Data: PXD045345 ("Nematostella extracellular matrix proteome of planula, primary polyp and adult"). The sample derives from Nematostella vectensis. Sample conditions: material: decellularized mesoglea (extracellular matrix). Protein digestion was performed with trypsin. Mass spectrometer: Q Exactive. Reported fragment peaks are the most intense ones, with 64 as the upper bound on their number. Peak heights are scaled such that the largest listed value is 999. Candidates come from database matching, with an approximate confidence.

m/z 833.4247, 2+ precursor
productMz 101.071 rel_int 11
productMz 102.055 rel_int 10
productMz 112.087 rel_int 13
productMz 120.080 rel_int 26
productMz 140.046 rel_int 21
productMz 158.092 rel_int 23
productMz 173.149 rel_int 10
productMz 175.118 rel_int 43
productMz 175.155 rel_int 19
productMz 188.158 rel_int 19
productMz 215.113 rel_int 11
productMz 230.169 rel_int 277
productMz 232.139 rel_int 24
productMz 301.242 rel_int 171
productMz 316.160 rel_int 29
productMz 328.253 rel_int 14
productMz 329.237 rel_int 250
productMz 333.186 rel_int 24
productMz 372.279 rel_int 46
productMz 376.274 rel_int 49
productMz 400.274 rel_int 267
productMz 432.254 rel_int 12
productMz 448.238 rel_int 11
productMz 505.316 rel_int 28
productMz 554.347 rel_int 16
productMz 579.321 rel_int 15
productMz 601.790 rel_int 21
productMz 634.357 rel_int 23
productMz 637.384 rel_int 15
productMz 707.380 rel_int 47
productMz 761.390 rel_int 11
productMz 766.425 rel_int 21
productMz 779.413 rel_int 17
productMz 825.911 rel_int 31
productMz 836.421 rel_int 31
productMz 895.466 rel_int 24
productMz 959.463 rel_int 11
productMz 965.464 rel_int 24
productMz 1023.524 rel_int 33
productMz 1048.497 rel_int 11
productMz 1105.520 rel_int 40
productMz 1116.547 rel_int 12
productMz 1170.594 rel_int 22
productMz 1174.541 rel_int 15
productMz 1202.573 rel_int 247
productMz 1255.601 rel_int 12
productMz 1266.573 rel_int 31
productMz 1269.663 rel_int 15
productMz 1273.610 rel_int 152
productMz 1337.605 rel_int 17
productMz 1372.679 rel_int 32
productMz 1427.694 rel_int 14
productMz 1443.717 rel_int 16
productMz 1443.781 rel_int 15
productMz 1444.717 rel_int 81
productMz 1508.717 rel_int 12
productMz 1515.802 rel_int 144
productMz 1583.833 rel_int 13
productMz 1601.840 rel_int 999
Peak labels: 175.118 (y1), 232.139 (y2), 333.186 (y3), 432.254 (y4), 579.321 (y5), 707.380 (y6), 836.421 (y7), 965.464 (y8), 1266.573 (y11), 1337.605 (y12), 329.237 (b1), 400.274 (b2), 554.347 (b4), 959.463 (b7), 158.092 (y1-NH3), 215.113 (y2-NH3), 316.160 (y3-NH3), 1048.497 (y9-CH4SO), 1105.520 (y10-CH4SO), 1202.573 (y11-CH4SO), 1273.610 (y12-CH4SO), 637.384 (b5-CH4SO), 766.425 (b6-CH4SO), 895.466 (b7-CH4SO), 1023.524 (b8-CH4SO), 1170.594 (b9-CH4SO), 1269.663 (b10-CH4SO), 301.242 (a1), 372.279 (a2), 101.071 (imm(Q)), 102.055 (imm(E)), 112.087 (imm(R-NH3)), 120.080 (imm(F)), 230.169 (tag ion)
Candidates, best first:
#1 [+229.1629]-VAPGM[+15.9949]EEQFVTGR: 99%
Formula: C69[13C]4H117N18[15N]O23S
Theoretical neutral mass: 1664.8395 Da
Precursor mass error: -2.8 ppm
Cleavages seen: 11 of 12
Protein match: 40S ribosomal protein S8 (NEMVEDRAFT_v1g195152, A7T0C1)
Protein positions: 158-170
Protein's organism: Nematostella vectensis